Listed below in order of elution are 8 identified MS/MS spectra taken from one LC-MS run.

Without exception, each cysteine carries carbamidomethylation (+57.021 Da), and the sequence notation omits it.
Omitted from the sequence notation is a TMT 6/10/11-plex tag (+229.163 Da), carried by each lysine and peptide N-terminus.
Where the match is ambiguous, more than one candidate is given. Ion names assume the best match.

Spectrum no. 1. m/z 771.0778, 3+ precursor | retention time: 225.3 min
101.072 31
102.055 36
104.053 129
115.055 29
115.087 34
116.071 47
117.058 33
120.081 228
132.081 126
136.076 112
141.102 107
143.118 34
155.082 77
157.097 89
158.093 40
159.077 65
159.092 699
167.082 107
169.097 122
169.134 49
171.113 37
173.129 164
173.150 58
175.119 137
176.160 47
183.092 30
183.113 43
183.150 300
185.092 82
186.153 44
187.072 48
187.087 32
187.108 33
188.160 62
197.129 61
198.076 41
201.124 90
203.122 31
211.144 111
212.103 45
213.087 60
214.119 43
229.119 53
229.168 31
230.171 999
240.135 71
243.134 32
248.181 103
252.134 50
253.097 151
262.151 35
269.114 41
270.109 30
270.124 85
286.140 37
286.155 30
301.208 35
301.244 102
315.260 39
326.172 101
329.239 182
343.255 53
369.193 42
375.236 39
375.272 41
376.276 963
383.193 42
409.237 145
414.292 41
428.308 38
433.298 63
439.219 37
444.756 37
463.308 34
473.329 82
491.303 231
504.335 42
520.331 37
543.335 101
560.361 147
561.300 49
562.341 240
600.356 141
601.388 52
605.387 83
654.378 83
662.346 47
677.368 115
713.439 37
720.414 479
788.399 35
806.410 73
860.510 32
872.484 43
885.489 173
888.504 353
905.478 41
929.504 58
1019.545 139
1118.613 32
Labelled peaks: E immonium at 102.055 | M immonium at 104.053 | Y immonium at 136.076 | W immonium at 159.092 | tag ion at 230.171 | a1 at 301.244 | internal-LDP at 326.172 | b1 at 329.239 | y1 at 376.276 | y2 at 491.303 | y3 at 562.341 | b3 at 605.387 | y4 at 677.368 | b4 at 720.414 | y5-H2O at 788.399 | y5 at 806.410 | a6 at 860.510 | b6 at 888.504 | y6 at 905.478 | b7 at 1019.545 | b8 at 1118.613
Rank 1: VYLDPAMVWTVEDADK at M+1
Chance of being right: 0.99
Modified residues: only the fixed ones | Chemical formula: C100[13C]8H166N20[15N]2O31S | Intensity explained: 49% | Backbone bonds with an ion: 12 of 15 | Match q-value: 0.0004

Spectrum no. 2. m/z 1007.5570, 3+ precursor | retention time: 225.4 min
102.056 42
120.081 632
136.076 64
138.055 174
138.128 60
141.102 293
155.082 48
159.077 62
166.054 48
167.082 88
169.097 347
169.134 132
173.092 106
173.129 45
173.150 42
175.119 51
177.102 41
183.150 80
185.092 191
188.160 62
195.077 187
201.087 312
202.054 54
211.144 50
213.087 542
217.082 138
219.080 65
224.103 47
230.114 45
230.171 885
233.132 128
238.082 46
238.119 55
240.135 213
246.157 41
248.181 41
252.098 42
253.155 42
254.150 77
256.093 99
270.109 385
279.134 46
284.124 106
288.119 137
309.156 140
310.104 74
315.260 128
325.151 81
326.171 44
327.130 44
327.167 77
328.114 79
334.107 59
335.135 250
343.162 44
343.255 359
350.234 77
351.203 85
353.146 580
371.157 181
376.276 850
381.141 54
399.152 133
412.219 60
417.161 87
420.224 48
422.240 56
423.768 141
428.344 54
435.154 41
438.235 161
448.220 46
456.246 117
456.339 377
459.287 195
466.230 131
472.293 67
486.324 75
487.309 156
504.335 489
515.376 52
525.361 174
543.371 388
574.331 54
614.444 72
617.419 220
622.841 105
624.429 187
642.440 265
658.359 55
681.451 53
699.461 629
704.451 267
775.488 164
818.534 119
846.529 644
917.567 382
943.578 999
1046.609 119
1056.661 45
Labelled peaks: E immonium at 102.056 | F immonium at 120.081 | internal-PA-CO at 141.102 | internal-GT at 159.077 | internal-PA at 169.097 | internal-AE-CO at 173.092 | internal-LP-CO at 183.150 | internal-PD-CO at 185.092 | internal-AE at 201.087 | internal-LP at 211.144 | internal-PD at 213.087 | internal-TD at 217.082 | internal-AM[+15.9949] at 219.080 | internal-AAS at 230.114 | tag ion at 230.171 | internal-PAA at 240.135 | internal-PDG at 270.109 | internal-TDA at 288.119 | a1 at 315.260 | internal-LPD at 326.171 | internal-PAAS at 327.167 | internal-DAM[+15.9949] at 334.107 | b1 at 343.255 | internal-PDGT at 371.157 | y1 at 376.276 | internal-AETD at 417.161 | y6²⁺ at 423.768 | a2 at 428.344 | internal-TDAM[+15.9949] at 435.154 | b2 at 456.339 | y7²⁺ at 472.293 | y2-H2O at 486.324 | y2-NH3 at 487.309 | y2 at 504.335 | a3 at 515.376 | b3-H2O at 525.361 | b3 at 543.371 | a4 at 614.444 | y3 at 617.419 | b4-H2O at 624.429 | b4 at 642.440 | b5-H2O at 681.451 | b5 at 699.461 | y4 at 704.451 | y5 at 775.488 | a6 at 818.534 | b6 at 846.529 | b7 at 917.567 | y7 at 943.578 | b8 at 1046.609 | y8 at 1056.661
Rank 1: LLSVGFAETDAM[+15.9949]LPDGTLPAASLQK at M+1
Chance of being right: 0.98
Modified residues: oxidation on M12 | Chemical formula: C129[13C]8H225N29[15N]2O42S | Intensity explained: 73% | Backbone bonds with an ion: 16 of 24 | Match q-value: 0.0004

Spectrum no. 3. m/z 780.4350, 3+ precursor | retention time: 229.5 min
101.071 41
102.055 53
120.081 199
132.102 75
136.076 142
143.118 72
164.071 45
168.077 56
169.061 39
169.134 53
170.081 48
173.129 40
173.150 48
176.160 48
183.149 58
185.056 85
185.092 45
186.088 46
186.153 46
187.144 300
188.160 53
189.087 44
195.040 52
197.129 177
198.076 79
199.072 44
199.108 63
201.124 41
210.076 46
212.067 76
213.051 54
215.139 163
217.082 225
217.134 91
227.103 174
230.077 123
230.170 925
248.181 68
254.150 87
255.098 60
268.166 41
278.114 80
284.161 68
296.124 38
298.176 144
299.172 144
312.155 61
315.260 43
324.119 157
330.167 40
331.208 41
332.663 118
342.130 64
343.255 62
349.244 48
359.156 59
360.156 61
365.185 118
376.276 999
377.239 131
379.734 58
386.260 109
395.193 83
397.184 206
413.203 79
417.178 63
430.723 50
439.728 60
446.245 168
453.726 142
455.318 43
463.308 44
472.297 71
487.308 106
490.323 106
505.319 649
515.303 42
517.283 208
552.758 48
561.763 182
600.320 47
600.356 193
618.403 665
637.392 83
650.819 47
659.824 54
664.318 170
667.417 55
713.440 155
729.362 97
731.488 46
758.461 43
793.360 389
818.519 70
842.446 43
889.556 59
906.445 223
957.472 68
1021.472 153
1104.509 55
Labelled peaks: E immonium at 102.055 | tag ion at 230.170 | internal-IDT-H2O at 312.155 | internal-IDT at 330.167 | y1 at 376.276 | b2 at 446.245 | y2-H2O at 487.308 | y2 at 505.319 | b3 at 517.283 | b4-CH4SO at 600.320 | y3 at 618.403 | b4 at 664.318 | b5-CH4SO at 729.362 | y4 at 731.488 | b5 at 793.360 | y5 at 818.519 | b6-CH4SO at 842.446 | y6 at 889.556 | b6 at 906.445 | b7-CH4SO at 957.472 | b7 at 1021.472 | b8-H2O at 1104.509
Rank 1: TDAM[+15.9949]EIDTLTIASILEK at M+1
Chance of being right: 0.99
Modified residues: oxidation on M4 | Chemical formula: C96[13C]8H178N20[15N]2O35S | Intensity explained: 44% | Backbone bonds with an ion: 12 of 16 | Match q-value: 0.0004 | Protein match: ATP synthase subunit d, mitochondrial (EHUX00137_LOCUS23040, A0A7S3SNA4)

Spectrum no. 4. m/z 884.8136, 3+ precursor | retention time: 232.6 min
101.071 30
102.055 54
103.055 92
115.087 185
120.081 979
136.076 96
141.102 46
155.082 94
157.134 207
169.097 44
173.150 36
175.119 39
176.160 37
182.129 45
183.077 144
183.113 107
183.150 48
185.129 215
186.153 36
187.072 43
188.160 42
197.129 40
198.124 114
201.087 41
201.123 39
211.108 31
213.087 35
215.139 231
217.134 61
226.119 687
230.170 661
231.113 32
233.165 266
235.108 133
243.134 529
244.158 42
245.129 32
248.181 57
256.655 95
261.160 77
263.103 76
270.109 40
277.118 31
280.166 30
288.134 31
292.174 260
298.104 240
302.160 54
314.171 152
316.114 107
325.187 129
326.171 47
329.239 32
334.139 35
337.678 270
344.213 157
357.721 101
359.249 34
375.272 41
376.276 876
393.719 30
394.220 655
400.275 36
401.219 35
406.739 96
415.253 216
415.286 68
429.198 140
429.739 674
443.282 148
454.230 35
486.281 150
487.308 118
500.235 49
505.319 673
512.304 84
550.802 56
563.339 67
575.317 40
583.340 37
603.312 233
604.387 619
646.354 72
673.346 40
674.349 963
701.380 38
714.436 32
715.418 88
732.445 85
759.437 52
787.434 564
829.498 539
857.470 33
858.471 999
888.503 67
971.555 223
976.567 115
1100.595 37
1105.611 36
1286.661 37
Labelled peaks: Q immonium at 101.071 | E immonium at 102.055 | F immonium at 120.081 | internal-AL-CO at 157.134 | internal-EA-H2O at 183.077 | internal-AL at 185.129 | internal-AD at 187.072 | internal-PQ-CO at 198.124 | internal-EA at 201.087 | internal-LE-CO at 215.139 | internal-FP-CO at 217.134 | internal-PQ at 226.119 | tag ion at 230.170 | internal-FI-CO at 233.165 | internal-DF-CO at 235.108 | internal-LE at 243.134 | y2-H2O²⁺ at 244.158 | internal-FP at 245.129 | internal-FI at 261.160 | internal-DF at 263.103 | internal-EF at 277.118 | internal-EAD-H2O at 298.104 | internal-ALE at 314.171 | internal-EAD at 316.114 | internal-PQV at 325.187 | internal-ADF at 334.139 | b1 at 344.213 | y4-H2O²⁺ at 357.721 | y1-NH3 at 359.249 | y1 at 376.276 | y5-NH3²⁺ at 406.739 | y5²⁺ at 415.253 | a2 at 415.286 | internal-LEAD at 429.198 | b2 at 443.282 | internal-PQVE at 454.230 | y2-H2O at 487.308 | y2 at 505.319 | a3 at 575.317 | b3 at 603.312 | y3 at 604.387 | a4 at 646.354 | b4 at 674.349 | y4-H2O at 714.436 | y4-NH3 at 715.418 | y4 at 732.445 | a5 at 759.437 | b5 at 787.434 | y5 at 829.498 | b6 at 858.471 | b7 at 971.555 | y6 at 976.567 | b8 at 1100.595 | y7 at 1105.611 | b10 at 1286.661
Rank 1: NVCALALEADFIEFPQVEK at M+1
Chance of being right: 0.99
Modified residues: only the fixed ones | Chemical formula: C115[13C]8H193N25[15N]2O35S | Intensity explained: 75% | Backbone bonds with an ion: 16 of 18 | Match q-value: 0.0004

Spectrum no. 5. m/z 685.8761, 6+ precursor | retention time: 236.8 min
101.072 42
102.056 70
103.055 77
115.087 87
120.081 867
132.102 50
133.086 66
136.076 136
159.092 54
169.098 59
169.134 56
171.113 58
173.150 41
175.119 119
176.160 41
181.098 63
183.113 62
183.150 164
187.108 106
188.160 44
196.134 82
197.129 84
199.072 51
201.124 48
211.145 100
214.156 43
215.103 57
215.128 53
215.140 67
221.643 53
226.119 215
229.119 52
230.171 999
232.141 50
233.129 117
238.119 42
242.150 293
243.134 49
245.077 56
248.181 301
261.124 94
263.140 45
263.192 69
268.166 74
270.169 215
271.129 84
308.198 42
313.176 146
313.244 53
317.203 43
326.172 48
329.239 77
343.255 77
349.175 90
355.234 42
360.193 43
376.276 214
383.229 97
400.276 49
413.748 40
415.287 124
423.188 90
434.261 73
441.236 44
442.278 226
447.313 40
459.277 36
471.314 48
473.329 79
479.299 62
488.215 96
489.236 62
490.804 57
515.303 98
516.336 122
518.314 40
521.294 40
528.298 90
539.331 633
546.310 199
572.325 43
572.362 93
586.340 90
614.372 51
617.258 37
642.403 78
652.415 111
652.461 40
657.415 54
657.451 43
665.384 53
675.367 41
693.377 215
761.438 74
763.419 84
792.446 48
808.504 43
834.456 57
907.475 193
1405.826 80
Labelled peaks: Q immonium at 101.072 | E immonium at 102.056 | F immonium at 120.081 | Y immonium at 136.076 | y1 at 175.119 | y4²⁺ at 221.643 | tag ion at 230.171 | y2 at 232.141 | internal-PIG at 268.166 | y5²⁺ at 270.169 | internal-LPP at 308.198 | internal-PYV at 360.193 | y4 at 442.278 | b3 at 459.277 | internal-PQFD at 488.215 | internal-PYVE at 489.236 | internal-TGK at 516.336 | a4 at 518.314 | b4-H2O at 528.298 | y5 at 539.331 | b4 at 546.310 | internal-PQFDE at 617.258 | y6 at 652.415 | a5 at 665.384 | b5-H2O at 675.367 | b5 at 693.377 | b11²⁺ at 761.438 | b6 at 792.446 | y8 at 808.504 | b7 at 907.475
Rank 1: TAGSFVDVTGKPYVEVDTFVPQFDEIGVLPPIGR at M+2
Chance of being right: 0.90
Modified residues: only the fixed ones | Chemical formula: C185[13C]8H297N41[15N]2O55 | Intensity explained: 48% | Backbone bonds with an ion: 12 of 33 | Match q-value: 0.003

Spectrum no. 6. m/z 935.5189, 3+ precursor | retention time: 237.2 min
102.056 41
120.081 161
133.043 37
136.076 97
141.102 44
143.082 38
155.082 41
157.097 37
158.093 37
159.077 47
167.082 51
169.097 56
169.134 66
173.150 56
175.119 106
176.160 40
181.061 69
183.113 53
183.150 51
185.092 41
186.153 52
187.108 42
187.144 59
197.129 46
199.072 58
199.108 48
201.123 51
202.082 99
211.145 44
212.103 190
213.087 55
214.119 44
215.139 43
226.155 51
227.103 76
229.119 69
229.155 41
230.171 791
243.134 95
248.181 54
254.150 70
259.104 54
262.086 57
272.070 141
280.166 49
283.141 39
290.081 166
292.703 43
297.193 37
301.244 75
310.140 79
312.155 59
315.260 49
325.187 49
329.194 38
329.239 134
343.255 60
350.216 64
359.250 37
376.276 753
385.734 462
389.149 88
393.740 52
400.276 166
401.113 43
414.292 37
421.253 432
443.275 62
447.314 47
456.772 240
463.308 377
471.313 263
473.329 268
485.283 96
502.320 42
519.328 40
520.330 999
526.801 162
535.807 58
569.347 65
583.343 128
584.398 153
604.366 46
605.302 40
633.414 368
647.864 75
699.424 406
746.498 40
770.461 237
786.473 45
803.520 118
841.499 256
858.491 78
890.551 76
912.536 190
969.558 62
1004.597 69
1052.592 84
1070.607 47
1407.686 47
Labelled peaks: E immonium at 102.056 | C(cam) immonium at 133.043 | internal-AA at 143.082 | internal-GT at 159.077 | internal-TL-CO at 187.144 | internal-TL-H2O at 197.129 | internal-ID-CO at 201.123 | internal-NS at 202.082 | internal-VN at 214.119 | internal-TL at 215.139 | internal-ID at 229.119 | tag ion at 230.171 | internal-LE at 243.134 | internal-NSG at 259.104 | internal-EC-CO at 262.086 | internal-EC-H2O at 272.070 | internal-EC at 290.081 | a1 at 301.244 | b1 at 329.239 | y1-NH3 at 359.250 | y1 at 376.276 | internal-CEV at 389.149 | b2 at 400.276 | y2 at 463.308 | b3 at 471.313 | y3-H2O at 502.320 | y3 at 520.330 | b4 at 584.398 | y4 at 633.414 | b5 at 699.424 | y5 at 746.498 | b6 at 770.461 | y6 at 803.520 | b7 at 841.499 | y7 at 890.551 | b8 at 912.536 | b9 at 969.558 | y8 at 1004.597 | b10-H2O at 1052.592 | b10 at 1070.607
Rank 1: VAAIDAAAGTLECEVVNSGLLGSK at M+1
Chance of being right: 0.99
Modified residues: only the fixed ones | Chemical formula: C115[13C]8H209N29[15N]2O40S | Intensity explained: 59% | Backbone bonds with an ion: 18 of 23 | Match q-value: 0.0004 | Protein match: Pyruvate kinase (EMIHUDRAFT_70323, R1FQ88)

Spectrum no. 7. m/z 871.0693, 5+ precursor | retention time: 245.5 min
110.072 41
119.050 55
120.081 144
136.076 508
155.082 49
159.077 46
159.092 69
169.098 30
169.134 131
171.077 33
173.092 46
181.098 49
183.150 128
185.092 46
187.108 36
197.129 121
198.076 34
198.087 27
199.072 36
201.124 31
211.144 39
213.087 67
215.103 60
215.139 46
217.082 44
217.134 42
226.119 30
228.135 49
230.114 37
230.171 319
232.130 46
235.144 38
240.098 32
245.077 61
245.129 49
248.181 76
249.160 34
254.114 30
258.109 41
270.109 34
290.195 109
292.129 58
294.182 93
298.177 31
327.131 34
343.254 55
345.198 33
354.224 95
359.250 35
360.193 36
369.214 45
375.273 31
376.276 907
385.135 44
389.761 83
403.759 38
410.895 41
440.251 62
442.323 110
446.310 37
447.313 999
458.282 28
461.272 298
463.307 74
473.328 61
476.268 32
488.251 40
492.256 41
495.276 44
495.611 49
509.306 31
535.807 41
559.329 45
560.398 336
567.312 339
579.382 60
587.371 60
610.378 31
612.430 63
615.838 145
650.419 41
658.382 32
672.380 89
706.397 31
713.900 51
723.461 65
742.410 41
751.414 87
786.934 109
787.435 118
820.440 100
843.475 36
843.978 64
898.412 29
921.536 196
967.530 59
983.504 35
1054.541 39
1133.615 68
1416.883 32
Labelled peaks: H immonium at 110.072 | Y immonium at 136.076 | internal-TG at 159.077 | internal-SV-H2O at 169.098 | internal-PV-CO at 169.134 | internal-PI-CO at 183.150 | internal-DP-CO at 185.092 | internal-SV at 187.108 | internal-PV at 197.129 | internal-ES-H2O at 199.072 | internal-PI at 211.144 | internal-DP at 213.087 | internal-VD at 215.103 | internal-IT at 215.139 | internal-ES at 217.082 | internal-VQ at 228.135 | internal-TGA at 230.114 | tag ion at 230.171 | internal-QE-H2O at 240.098 | internal-DE at 245.077 | internal-QE at 258.109 | b3²⁺ at 290.195 | internal-YQ at 292.129 | internal-TPV at 298.177 | b1 at 343.254 | b5²⁺ at 354.224 | y1-NH3 at 359.250 | internal-PVY at 360.193 | internal-PITG at 369.214 | y1 at 376.276 | b6²⁺ at 403.759 | internal-PITGA at 440.251 | b2 at 442.323 | y2 at 447.313 | b7²⁺ at 461.272 | internal-PVYQ at 488.251 | y3 at 560.398 | b9²⁺ at 567.312 | b3 at 579.382 | b10²⁺ at 615.838 | b4 at 650.419 | b11²⁺ at 672.380 | b12-H2O²⁺ at 713.900 | y4 at 723.461 | b13-H2O²⁺ at 742.410 | b13²⁺ at 751.414 | b14²⁺ at 786.934 | b14²⁺ M+1 at 787.435 | b15²⁺ at 843.475 | b15²⁺ M+1 at 843.978 | b7 at 921.536 | y6 at 967.530 | b9 at 1133.615
Rank 1: LVHAGVDPDPITGAILTPVYQSTTYVQESVDEYLAK at M+3
Chance of being right: 0.98
Modified residues: only the fixed ones | Chemical formula: C192[13C]8H313N43[15N]2O62 | Intensity explained: 75% | Backbone bonds with an ion: 18 of 35

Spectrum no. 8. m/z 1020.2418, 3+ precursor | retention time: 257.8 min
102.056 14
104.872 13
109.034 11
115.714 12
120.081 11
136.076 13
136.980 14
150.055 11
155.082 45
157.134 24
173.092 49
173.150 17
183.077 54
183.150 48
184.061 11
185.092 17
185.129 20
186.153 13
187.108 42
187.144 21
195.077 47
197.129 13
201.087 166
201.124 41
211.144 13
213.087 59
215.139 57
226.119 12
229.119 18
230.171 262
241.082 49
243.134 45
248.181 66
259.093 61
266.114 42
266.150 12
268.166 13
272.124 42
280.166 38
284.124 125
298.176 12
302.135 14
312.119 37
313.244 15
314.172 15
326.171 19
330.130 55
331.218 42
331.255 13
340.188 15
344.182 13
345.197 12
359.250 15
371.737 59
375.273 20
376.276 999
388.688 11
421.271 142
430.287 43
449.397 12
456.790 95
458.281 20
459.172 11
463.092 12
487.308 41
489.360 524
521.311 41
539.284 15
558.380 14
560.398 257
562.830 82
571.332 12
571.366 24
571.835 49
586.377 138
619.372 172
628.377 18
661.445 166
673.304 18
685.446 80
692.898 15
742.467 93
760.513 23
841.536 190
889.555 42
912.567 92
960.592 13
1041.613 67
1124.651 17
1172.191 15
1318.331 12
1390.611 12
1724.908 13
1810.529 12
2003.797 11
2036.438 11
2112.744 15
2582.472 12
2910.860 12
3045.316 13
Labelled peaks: E immonium at 102.056 | internal-TA-H2O at 155.082 | internal-AL-CO at 157.134 | internal-TA at 173.092 | internal-AE-H2O at 183.077 | internal-AL at 185.129 | internal-TL-CO at 187.144 | internal-TL-H2O at 197.129 | internal-AE at 201.087 | internal-VT at 201.124 | internal-TL at 215.139 | internal-EV at 229.119 | tag ion at 230.171 | internal-EE-H2O at 241.082 | internal-LE at 243.134 | internal-EE at 259.093 | internal-AEA at 272.124 | internal-AET-H2O at 284.124 | internal-AET at 302.135 | internal-EEA-H2O at 312.119 | internal-EAL at 314.172 | internal-ETL-H2O at 326.171 | internal-EEA at 330.130 | b1 at 331.218 | internal-ETL at 344.182 | y1-NH3 at 359.250 | y1 at 376.276 | b2 at 430.287 | internal-EEAE at 459.172 | b3 at 487.308 | y2 at 489.360 | a4 at 558.380 | y3 at 560.398 | y9-H2O²⁺ at 571.835 | b4 at 586.377 | y10-H2O²⁺ at 628.377 | y4 at 661.445 | b5 at 685.446 | b6 at 742.467 | y5 at 760.513 | b7 at 841.536 | y6 at 889.555 | b8 at 912.567 | y7 at 960.592 | b9 at 1041.613 | b10-H2O at 1124.651
Rank 1: TVGVVGVAETLEEAEALAEAEVTAIK at M+1
Chance of being right: 0.99
Modified residues: only the fixed ones | Chemical formula: C129[13C]8H231N29[15N]2O46 | Intensity explained: 74% | Backbone bonds with an ion: 16 of 25 | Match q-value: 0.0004

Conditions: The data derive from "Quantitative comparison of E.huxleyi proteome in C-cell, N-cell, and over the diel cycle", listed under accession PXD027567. Sample from Emiliania huxleyi. Proteolysis: trypsin. MS instrument: Q Exactive HF | fragmentation: HCD.